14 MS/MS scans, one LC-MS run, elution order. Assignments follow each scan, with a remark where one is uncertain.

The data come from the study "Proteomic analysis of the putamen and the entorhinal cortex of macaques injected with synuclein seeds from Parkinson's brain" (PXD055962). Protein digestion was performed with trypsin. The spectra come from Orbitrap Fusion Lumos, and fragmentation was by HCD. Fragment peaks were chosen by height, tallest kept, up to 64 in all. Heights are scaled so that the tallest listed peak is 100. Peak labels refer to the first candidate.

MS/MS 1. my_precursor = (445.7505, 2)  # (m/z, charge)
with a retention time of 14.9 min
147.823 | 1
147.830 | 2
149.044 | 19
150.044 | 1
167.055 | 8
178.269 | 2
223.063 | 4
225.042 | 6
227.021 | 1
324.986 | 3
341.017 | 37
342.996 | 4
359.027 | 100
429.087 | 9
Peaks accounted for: nothing assigned
Suggested sequence: SIQHHLR
Probability correct: 60%
Observed mass: 889.486 Da

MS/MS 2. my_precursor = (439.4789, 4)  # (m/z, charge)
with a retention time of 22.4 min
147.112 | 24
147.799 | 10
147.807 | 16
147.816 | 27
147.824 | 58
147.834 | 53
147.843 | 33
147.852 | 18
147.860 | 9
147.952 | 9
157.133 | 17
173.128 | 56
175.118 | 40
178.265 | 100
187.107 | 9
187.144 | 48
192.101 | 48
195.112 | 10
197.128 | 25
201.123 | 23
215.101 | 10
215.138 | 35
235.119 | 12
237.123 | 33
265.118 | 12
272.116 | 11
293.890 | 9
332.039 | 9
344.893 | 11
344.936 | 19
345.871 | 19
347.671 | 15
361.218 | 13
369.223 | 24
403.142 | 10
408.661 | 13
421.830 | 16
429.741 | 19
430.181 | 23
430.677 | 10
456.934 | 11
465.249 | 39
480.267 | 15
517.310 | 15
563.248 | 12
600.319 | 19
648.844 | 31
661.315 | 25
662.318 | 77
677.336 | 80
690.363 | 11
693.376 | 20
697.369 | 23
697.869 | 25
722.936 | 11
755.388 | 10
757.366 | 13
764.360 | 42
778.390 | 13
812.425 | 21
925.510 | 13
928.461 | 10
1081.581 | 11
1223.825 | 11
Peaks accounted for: a2 237.123, b2 265.118, y3 369.223, y12^3 465.249, y10^2 600.319, y11^2 648.844, y12^2 697.369, y12^2 iso1 697.869, y7 812.425, y8 925.510
Suggested sequence: YTPPPHHIGKEEPRP
Probability correct: 90%
Calculated mass: 1753.8900 Da
Bonds covered: 7 of 14
Observed mass: 1753.886 Da

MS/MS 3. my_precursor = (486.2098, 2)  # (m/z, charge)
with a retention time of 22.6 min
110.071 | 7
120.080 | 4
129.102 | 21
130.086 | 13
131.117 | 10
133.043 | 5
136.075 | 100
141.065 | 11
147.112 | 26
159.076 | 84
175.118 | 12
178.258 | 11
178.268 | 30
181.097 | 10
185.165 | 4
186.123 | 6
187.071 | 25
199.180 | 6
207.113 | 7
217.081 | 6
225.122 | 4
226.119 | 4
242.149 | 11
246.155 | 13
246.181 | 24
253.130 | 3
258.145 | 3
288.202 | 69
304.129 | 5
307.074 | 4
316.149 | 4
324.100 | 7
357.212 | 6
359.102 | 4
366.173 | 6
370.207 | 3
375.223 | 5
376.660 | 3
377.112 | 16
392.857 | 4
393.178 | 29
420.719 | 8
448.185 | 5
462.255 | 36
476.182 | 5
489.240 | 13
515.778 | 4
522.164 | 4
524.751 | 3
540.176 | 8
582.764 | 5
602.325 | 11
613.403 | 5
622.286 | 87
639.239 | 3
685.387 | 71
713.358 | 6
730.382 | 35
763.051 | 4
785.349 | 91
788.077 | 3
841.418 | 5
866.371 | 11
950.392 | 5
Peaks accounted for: y1-H2O 129.102, y1-NH3 130.086, C(cam) immonium 133.043, Y immonium 136.075, y1 147.112, a2 159.076, b2 187.071, internal-SE 217.081, y2 246.181, internal-SEV 316.149, internal-YC[+57.0215] 324.100, y3-H2O 357.212, internal-C[+57.0215]SE-H2O 359.102, y3 375.223, internal-C[+57.0215]SE 377.112, y6^2 393.178, y4 462.255, internal-C[+57.0215]SEV 476.182, internal-YC[+57.0215]SE 540.176, y5 622.286, y6 785.349
Suggested sequence: DAYC[+57.0215]SEVK
Probability correct: 99%
Calculated mass: 970.4066 Da
Bonds covered: 6 of 7
Observed mass: 970.405 Da
Apparently also in the isolation window: LQQIQDAR (2+, m/z 486.27): y1 175.118, b2 242.149, y2 246.155, b3 370.207, y4 489.240, y5 602.325, y6 730.382

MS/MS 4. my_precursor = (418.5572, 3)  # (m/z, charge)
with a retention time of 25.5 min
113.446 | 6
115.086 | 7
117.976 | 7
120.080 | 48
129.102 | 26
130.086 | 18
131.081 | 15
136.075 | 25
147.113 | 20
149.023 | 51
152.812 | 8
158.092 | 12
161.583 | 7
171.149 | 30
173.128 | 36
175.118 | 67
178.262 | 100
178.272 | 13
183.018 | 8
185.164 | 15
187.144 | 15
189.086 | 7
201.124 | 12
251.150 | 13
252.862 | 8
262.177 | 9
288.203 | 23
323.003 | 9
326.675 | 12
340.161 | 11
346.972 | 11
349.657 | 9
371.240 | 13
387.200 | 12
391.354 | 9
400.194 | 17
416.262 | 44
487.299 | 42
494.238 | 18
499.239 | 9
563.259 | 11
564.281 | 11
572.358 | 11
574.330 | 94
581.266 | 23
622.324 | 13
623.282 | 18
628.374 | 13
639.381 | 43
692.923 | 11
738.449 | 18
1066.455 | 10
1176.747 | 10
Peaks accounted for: y1-NH3 158.092, y1 175.118, y2 288.203, y3 416.262, y4 487.299, b4 494.238, b5-H2O 563.259, y5 574.330, b5 581.266
Suggested sequence: NIHESVSAQIR
Probability correct: 99%
Calculated mass: 1252.6524 Da
Bonds covered: 7 of 10
Observed mass: 1252.650 Da

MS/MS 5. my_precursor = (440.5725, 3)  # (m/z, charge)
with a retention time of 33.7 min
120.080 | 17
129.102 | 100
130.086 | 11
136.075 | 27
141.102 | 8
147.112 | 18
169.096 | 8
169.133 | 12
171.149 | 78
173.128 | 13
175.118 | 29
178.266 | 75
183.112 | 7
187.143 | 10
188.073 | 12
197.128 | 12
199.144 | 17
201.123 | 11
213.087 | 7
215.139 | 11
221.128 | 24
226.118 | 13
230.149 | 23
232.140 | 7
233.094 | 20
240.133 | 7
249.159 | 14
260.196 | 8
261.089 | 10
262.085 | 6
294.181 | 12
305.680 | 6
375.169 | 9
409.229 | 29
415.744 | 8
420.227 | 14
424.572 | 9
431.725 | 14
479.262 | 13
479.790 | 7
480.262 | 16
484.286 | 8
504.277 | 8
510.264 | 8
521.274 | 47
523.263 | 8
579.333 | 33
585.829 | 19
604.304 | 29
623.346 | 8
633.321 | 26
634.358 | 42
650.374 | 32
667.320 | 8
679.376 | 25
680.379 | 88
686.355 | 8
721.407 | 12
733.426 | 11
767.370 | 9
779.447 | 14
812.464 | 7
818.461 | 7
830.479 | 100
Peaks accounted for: y1-H2O 129.102, y1-NH3 130.086, y1 147.112, a2 233.094, y2 260.196, b2 261.089, internal-ITC[+57.0215] 375.169, y7^2 415.744, y3 420.227, y8^2 479.790, y4 521.274, y10-H2O^2 585.829, y5 634.358, b6 686.355, y6 733.426, y7-H2O 812.464, y7 830.479
Suggested sequence: METKPVITC[+57.0215]LK
Probability correct: 99%
Calculated mass: 1318.6989 Da
Bonds covered: 9 of 10
Observed mass: 1318.696 Da

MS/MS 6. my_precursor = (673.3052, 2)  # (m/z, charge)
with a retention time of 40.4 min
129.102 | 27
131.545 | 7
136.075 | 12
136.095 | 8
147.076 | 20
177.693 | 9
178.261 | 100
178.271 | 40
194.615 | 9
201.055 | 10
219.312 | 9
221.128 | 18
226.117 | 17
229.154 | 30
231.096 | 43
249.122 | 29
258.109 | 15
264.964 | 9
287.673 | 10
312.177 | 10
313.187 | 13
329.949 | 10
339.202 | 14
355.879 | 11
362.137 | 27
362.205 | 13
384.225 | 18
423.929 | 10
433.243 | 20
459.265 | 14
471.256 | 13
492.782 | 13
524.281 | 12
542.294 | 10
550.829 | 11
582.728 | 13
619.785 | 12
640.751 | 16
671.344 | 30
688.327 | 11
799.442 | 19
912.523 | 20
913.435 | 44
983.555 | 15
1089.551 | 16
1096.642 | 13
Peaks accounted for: y1 147.076, b2 231.096, y2-NH3 258.109, b3 362.137, y6 688.327, y9 913.435
Suggested sequence: TEMAPGAIQGDQQ
Probability correct: 90%
Calculated mass: 1344.5980 Da
Bonds covered: 5 of 12
Observed mass: 1344.596 Da

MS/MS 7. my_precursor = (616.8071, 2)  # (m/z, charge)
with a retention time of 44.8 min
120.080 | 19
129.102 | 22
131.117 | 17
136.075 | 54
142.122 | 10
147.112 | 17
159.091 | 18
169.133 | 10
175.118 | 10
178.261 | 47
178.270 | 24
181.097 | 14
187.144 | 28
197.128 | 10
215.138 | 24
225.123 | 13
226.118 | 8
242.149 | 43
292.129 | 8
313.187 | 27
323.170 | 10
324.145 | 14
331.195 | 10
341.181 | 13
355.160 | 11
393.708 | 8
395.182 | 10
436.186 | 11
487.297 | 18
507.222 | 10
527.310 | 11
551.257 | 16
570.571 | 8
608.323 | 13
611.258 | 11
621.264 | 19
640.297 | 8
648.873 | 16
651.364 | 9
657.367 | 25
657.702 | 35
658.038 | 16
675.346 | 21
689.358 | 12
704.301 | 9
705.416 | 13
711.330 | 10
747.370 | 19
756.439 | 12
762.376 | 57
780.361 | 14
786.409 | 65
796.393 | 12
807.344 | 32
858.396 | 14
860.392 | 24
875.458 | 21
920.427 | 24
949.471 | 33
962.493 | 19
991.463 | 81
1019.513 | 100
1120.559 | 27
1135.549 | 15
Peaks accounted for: y1-H2O 129.102, y1 147.112, W immonium 159.091, b2-NH3 225.123, b2 242.149, b3 313.187, y3 436.186, y4 507.222, y9-H2O^2 551.257, y5 621.264, y6 807.344, y7 920.427, y8 991.463
Suggested sequence: LQALWNAC[+57.0215]EK
Probability correct: 99%
Calculated mass: 1231.6019 Da
Bonds covered: 7 of 9
Observed mass: 1231.600 Da
Apparently also in the isolation window: LTGSLSGWTSPK (2+, m/z 617.33): b2 215.138, y3 331.195, y6 675.346, y7 762.376, y8 875.458, y9 962.493, y10 1019.513, y11 1120.559

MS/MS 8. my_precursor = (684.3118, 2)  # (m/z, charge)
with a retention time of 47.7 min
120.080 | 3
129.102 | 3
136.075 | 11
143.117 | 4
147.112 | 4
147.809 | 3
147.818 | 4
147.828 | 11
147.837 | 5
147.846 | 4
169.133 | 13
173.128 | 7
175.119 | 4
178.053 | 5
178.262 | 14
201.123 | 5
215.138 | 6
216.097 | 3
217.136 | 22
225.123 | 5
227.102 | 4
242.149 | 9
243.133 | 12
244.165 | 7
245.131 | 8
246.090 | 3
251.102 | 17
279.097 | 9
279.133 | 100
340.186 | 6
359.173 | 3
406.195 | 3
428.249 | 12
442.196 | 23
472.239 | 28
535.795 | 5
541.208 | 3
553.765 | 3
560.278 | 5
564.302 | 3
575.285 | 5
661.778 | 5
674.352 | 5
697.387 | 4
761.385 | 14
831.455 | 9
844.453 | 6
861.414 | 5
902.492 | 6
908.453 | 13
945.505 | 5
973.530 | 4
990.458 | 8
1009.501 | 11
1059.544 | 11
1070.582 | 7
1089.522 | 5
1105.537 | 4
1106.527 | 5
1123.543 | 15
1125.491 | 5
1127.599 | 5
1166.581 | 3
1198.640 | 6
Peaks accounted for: y1-H2O 129.102, Y immonium 136.075, y1 147.112, a2 251.102, b2 279.097, y7 861.414, y8 990.458, y9 1089.522
Suggested sequence: DYVEEEVIDEK
Probability correct: 90%
Calculated mass: 1366.6140 Da
Bonds covered: 4 of 10
Observed mass: 1366.609 Da
Apparently also in the isolation window: IMNTFSVM[+15.9949]PSPK (2+, m/z 684.34): y2 244.165, b2 245.131, b3 359.173, y4 428.249, y5 575.285, y6 674.352, y7 761.385, y8 908.453, y9 1009.501, y10 1123.543

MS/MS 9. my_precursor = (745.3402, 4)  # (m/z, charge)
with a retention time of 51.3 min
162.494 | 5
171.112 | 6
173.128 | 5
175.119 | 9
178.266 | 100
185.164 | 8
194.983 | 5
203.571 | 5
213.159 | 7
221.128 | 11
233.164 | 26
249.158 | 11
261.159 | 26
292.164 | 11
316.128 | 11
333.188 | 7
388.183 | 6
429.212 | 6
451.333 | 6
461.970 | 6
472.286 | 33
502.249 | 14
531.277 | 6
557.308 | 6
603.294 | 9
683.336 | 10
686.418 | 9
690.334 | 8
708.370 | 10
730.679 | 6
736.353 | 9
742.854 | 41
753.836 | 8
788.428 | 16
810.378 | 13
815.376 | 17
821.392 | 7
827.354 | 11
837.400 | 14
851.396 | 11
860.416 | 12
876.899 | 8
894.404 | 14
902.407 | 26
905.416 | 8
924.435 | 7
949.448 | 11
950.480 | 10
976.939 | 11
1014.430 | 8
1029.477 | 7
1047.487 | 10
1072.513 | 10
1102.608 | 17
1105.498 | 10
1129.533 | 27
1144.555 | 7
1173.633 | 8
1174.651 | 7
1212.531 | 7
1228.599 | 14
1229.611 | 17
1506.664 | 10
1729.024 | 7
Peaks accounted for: y1 175.119, b2 292.164, b5 683.336, y5 690.334, y12^2 742.854, y6 837.400, y15^2 894.404, y7 950.480, y9 1144.555
Suggested sequence: YKVEYPTM[+15.9949]YSTDPENGHIFNC[+57.0215]IQR
Probability correct: 90%
Calculated mass: 2977.3375 Da
Bonds covered: 9 of 23
Observed mass: 2977.332 Da
Apparently also in the isolation window: IFVGGLSPDTPEEK (2+, m/z 744.88): b2 261.159, y4 502.249, y5 603.294, y7 815.376, y8 902.407, y10 1072.513, y11 1129.533, y12 1228.599

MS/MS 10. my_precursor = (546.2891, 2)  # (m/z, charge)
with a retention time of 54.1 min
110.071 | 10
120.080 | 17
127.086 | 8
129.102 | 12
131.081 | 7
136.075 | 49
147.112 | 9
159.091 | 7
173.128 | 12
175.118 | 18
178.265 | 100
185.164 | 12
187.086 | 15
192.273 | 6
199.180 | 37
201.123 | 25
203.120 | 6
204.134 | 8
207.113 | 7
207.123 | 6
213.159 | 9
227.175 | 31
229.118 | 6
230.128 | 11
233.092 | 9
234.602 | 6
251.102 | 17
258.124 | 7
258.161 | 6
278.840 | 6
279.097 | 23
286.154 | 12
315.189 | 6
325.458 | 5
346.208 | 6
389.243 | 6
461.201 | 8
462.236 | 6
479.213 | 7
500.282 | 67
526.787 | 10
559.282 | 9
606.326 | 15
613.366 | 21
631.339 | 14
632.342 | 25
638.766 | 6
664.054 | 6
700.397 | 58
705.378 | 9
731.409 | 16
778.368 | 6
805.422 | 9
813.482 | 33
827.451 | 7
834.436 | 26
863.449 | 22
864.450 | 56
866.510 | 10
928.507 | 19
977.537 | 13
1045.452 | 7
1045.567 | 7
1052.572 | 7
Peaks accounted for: Y immonium 136.075, y1 175.118, a2 251.102, b2 279.097, y2-H2O 286.154, b4-H2O 461.201, b4 479.213, y4 500.282, y5 613.366, y6 700.397, y7 813.482, y8 928.507
Suggested sequence: YDLSLPVER
Probability correct: 99%
Calculated mass: 1090.5659 Da
Bonds covered: 6 of 8
Observed mass: 1090.564 Da

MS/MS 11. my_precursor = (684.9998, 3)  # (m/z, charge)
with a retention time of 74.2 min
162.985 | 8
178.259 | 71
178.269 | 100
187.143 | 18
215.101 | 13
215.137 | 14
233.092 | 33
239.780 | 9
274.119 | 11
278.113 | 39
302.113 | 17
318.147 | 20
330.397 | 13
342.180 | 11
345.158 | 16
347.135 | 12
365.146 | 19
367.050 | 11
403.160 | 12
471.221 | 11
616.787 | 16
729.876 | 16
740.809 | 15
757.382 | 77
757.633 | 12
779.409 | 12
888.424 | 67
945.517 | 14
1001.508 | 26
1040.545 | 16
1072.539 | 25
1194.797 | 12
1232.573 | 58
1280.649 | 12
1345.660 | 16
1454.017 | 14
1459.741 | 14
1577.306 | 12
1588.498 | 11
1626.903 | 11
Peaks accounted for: internal-IC[+57.0215] 274.119, b2 278.113, internal-SMV 318.147, internal-IC[+57.0215]A 345.158, b3-H2O 347.135, b3 365.146, y11^2 616.787, y13^2 729.876, y7 757.382, y14^2 779.409, y8 888.424, y9 1001.508, y10 1072.539, y11 1232.573, y12 1345.660
Suggested sequence: YNSMVLIC[+57.0215]ALMGSESLHK
Probability correct: 99%
Calculated mass: 2051.9842 Da
Bonds covered: 10 of 17
Observed mass: 2051.978 Da

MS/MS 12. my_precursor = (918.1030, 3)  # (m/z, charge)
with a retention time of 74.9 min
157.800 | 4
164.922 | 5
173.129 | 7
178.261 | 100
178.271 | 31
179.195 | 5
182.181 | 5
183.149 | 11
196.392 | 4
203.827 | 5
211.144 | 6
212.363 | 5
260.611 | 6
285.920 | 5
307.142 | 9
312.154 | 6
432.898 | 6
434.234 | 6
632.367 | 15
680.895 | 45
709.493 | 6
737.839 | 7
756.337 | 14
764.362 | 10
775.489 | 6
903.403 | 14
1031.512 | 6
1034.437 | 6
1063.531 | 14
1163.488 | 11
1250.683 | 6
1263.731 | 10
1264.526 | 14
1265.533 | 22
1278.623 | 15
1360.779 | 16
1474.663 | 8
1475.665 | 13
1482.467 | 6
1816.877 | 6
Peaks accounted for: a2 173.129, y2 307.142, y12^2 737.839, y6 756.337, y7 903.403, y8 1034.437, b10 1063.531, y9 1163.488, y10 1264.526, y10 iso1 1265.533, b12 1278.623, y12 1474.663, y12 iso1 1475.665
Suggested sequence: ISPEDTHLAVSQPLTEMFTNSFC[+57.0215]K
Probability correct: 90%
Calculated mass: 2751.2884 Da
Bonds covered: 8 of 23
Observed mass: 2751.287 Da

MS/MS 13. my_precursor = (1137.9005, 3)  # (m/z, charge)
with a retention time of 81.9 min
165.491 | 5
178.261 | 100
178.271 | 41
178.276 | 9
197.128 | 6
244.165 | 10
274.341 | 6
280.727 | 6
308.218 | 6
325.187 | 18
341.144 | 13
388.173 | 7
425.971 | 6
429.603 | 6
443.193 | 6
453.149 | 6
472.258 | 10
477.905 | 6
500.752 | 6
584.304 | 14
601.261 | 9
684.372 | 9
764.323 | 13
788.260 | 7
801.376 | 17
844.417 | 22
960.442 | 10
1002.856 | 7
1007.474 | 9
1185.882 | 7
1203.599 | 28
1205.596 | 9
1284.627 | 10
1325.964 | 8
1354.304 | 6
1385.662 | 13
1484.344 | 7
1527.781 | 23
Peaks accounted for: y2 244.165, internal-PVQ 325.187, internal-PQD 341.144, y5 584.304, internal-PYPQD 601.261, internal-PVQPVY 684.372, y7 844.417, y8 1007.474, y10 1203.599, b12 1385.662, y13 1527.781
Suggested sequence: QQLQSPFEGQEIPMTGIPVQPVYPYPQDPK
Probability correct: 60%
Observed mass: 3410.680 Da

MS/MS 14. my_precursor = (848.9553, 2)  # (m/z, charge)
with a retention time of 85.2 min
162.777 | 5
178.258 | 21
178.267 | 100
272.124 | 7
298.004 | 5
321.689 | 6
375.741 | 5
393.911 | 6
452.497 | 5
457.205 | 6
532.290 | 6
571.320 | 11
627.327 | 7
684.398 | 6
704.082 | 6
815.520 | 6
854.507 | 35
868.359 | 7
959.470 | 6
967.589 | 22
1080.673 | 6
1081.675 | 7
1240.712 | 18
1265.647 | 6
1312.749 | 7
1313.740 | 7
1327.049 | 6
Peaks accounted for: b3 272.124, b5 457.205, y7 854.507, y8 967.589, y9 1080.673, y9 iso1 1081.675, y10 1240.712
Suggested sequence: DGVNAC[+57.0215]ILPLLQIDR
Probability correct: 90%
Calculated mass: 1695.8978 Da
Bonds covered: 5 of 14
Observed mass: 1695.896 Da